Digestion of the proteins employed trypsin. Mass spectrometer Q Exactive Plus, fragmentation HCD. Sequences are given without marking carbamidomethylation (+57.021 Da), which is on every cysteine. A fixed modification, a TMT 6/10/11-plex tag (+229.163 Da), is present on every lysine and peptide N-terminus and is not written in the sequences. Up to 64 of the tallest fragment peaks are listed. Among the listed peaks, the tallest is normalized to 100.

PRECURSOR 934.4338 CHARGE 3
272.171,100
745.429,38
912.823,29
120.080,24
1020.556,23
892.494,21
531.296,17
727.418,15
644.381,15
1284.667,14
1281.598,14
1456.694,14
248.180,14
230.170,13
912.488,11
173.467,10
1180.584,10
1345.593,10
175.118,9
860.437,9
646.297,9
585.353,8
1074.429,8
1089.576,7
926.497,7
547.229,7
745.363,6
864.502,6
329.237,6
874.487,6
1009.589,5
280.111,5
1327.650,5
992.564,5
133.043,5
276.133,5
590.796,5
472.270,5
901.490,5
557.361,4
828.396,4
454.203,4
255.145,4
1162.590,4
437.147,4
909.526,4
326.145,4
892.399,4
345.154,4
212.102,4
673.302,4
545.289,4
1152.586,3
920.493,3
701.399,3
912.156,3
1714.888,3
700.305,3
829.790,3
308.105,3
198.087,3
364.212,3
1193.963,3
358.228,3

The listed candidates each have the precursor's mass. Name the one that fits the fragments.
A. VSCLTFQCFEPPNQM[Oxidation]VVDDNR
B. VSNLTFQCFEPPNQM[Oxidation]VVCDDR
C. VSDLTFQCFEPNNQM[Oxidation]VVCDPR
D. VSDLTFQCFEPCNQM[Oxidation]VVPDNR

C; VSDLTFQCFEPNNQM[Oxidation]VVCDPR. The counts of b and y ions that match are 2 for A, 2 for B, 17 for C and 12 for D.

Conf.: confident
What each peak is: y1 175.118, y2 272.171, y4 547.229, y5 646.297, y6 745.363, y7 892.399, y11 1345.593, y11 2+ 673.302, b1 329.237, b3 531.296, b4 644.381, b5 745.429, b6 892.494, b7 1020.556, b8 1180.584, b9 1327.650, b10 1456.694, y2-NH3 255.145, y7-CH4SO 828.396, y11-CH4SO 1281.598, b5-H2O 727.418, b6-H2O 874.487, a6 864.502, a7 992.564, a8 1152.586, int PN 212.102, int FQ 276.133, int CF-CO 280.111, int CF 308.105, int PNN 326.145, int CFE 437.147, int PNNQ 454.203, int PNNQM[Oxidation]V 700.305, imm F 120.080, imm C(cam) 133.043, intact tag 230.170
Probably co-isolated: QNLPVIDQSNLWGR (2+, m/z 935.01): b2 472.270, b3 585.353, y7 860.437, b7 1009.589, y11 1284.667